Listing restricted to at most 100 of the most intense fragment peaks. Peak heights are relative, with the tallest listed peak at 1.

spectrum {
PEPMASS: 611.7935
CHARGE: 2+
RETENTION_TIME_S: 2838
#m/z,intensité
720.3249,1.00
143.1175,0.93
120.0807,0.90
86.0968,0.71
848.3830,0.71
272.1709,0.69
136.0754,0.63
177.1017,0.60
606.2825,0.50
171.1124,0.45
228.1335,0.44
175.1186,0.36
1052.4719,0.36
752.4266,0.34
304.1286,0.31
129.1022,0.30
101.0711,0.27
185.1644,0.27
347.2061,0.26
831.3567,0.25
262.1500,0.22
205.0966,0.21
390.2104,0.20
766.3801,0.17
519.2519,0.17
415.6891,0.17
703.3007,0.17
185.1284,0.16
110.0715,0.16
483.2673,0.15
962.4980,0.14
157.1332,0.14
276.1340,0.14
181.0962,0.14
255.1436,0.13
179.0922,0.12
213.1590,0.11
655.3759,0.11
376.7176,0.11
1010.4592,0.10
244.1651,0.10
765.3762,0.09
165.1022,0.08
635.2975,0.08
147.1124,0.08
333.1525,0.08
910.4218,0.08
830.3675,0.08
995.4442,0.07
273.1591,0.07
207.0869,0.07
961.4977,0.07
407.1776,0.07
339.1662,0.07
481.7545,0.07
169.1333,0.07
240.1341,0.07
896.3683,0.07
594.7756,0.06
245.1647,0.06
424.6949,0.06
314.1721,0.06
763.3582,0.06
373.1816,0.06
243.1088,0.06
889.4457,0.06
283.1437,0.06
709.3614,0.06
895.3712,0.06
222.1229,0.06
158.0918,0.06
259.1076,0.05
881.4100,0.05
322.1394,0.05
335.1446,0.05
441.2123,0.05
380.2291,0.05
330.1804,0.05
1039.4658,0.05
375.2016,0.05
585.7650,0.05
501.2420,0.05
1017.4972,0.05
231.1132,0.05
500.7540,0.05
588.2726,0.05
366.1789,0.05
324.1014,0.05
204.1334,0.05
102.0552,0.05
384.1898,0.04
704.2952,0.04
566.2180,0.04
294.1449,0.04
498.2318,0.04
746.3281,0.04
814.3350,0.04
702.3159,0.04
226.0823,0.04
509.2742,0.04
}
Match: GLGFQNSEQSR
Confidence in the match: high, 99%
Could also be: none
Modifications: none | Molecular formula: C50H79N17O19 | Monoisotopic mass: 1221.5738 Da | Bond coverage: 9 of 10 | Protein match: Nucleolar protein 11 (NOL11, Q9H8H0) | Protein's organism: Homo sapiens | Observed mass: 1221.572 Da
Labelled peaks:
- 175.1186: y1
- 262.1500: y2
- 390.2104: y3
- 519.2519: y4
- 606.2825: y5
- 720.3249: y6
- 848.3830: y7
- 424.6949: y7^2
- 995.4442: y8
- 498.2318: y8^2
- 1052.4719: y9
- 171.1124: b2
- 228.1335: b3
- 375.2016: b4
- 158.0918: y1-NH3
- 373.1816: y3-NH3
- 501.2420: y4-H2O
- 588.2726: y5-H2O
- 702.3159: y6-H2O
- 703.3007: y6-NH3
- 830.3675: y7-H2O
- 831.3567: y7-NH3
- 415.6891: y7-H2O^2
- 143.1175: a2
- 347.2061: a4
- 177.1017: int(GF-CO)
- 205.0966: int(GF)
- 243.1088: int(QN)
- 276.1340: int(FQ)
- 333.1525: int(GFQ)
- 86.0968: imm. L/I
- 101.0711: imm. Q
- 102.0552: imm. E
- 120.0807: imm. F

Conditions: The sample under study is from Homo sapiens. The sample: strain: K562; treatment: none (nuclear proteome); extract: nuclear extract, FASP digest; method: label-free, SAX fractionation; fraction: SAX pH 11. The experiment used HCD for fragmentation.